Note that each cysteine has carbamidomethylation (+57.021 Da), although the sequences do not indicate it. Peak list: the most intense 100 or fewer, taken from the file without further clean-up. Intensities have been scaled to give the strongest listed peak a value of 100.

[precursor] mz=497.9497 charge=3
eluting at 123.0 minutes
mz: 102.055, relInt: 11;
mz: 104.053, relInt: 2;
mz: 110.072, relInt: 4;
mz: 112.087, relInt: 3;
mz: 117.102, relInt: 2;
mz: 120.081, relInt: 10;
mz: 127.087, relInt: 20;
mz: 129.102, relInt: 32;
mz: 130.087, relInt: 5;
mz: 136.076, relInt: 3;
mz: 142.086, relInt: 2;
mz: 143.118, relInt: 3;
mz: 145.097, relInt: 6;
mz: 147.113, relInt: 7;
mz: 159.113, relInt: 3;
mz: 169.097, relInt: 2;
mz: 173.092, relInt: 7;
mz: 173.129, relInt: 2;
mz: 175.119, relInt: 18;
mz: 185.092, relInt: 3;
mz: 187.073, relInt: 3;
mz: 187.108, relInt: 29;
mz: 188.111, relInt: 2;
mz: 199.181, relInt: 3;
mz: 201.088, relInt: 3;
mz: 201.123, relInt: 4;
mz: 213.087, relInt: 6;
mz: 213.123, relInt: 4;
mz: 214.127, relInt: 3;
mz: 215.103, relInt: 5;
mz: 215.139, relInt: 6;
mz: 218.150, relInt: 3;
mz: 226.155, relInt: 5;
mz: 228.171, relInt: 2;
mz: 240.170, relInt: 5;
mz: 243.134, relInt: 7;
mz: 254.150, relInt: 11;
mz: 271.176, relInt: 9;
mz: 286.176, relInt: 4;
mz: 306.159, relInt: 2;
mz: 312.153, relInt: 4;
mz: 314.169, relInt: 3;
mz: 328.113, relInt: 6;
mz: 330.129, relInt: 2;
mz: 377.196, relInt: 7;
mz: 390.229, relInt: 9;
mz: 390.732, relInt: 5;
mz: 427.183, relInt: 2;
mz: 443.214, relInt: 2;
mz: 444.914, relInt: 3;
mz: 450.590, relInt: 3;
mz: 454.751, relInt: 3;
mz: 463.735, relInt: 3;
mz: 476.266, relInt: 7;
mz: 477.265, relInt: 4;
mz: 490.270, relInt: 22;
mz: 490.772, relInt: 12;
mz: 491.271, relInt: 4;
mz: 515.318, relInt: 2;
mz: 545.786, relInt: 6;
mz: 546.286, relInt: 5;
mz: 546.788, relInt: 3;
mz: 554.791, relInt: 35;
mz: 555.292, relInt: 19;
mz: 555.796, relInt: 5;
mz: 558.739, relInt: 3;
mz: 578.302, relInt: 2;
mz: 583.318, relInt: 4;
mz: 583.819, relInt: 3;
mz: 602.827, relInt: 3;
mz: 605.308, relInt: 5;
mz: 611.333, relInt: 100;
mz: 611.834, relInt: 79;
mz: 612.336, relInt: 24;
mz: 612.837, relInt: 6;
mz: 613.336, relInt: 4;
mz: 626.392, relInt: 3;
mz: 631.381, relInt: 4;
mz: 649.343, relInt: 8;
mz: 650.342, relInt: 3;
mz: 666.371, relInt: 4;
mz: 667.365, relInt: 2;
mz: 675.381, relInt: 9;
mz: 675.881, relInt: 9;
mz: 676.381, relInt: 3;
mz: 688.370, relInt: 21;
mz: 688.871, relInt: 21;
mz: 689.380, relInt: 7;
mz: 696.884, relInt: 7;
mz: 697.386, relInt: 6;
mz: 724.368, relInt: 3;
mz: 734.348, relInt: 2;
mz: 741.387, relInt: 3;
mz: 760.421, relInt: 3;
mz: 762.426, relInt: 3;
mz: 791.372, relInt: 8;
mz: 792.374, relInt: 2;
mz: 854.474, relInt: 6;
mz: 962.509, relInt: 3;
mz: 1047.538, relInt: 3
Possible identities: {"[Carbamyl]-VKLEAEIATYRR": 0.99}
Formula: C65H110N20O20
Calculated mass: 1490.8205 Da
Neutral mass: 1490.827 Da
Stretches of unproven order: A8-R11
Peak labels: 102.055 [imm E], 112.087 [imm R-NH3], 127.087 [b2-H2O^2], 136.076 [imm Y], 175.119 [y1], 201.088 [internal-EA], 215.139 [internal-LE-CO], 243.134 [internal-LE], 254.150 [b2-NH3], 271.176 [b2], 314.169 [internal-LEA], 330.129 [internal-EAE], 390.229 [y6^2], 390.732 [y6^2 iso1], 443.214 [internal-LEAE], 450.590 [y11^3], 454.751 [y7^2], 490.270 [y8^2], 490.772 [y8^2 iso1], 491.271 [y8^2 iso2], 545.786 [y9-H2O^2], 546.286 [y9-H2O^2 iso1], 546.788 [y9-H2O^2 iso2], 554.791 [y9^2], 555.292 [y9^2 iso1], 555.796 [y9^2 iso2], 578.302 [y4-NH3], 611.333 [y10^2], 611.834 [y10^2 iso1], 612.336 [y10^2 iso2], 612.837 [y10^2 iso3], 649.343 [y5-NH3], 650.342 [y5-NH3 iso1], 666.371 [y5], 675.381 [y11^2], 675.881 [y11^2 iso1], 676.381 [y11^2 iso2], 762.426 [y6-NH3], 962.509 [y8-NH3]
Looks chimeric with: TALINSTGEEVAMR (3+, m/z 497.92): 173.092 [b2], 286.176 [b3], 306.159 [y2], 377.196 [y3], 476.266 [y4], 605.308 [y5], 734.348 [y6], 791.372 [y7]

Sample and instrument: Derived from Homo sapiens. Sample details: material: cell line; strain: KURAMOCHI. Protease for the digest: trypsin. Fragmentation: HCD.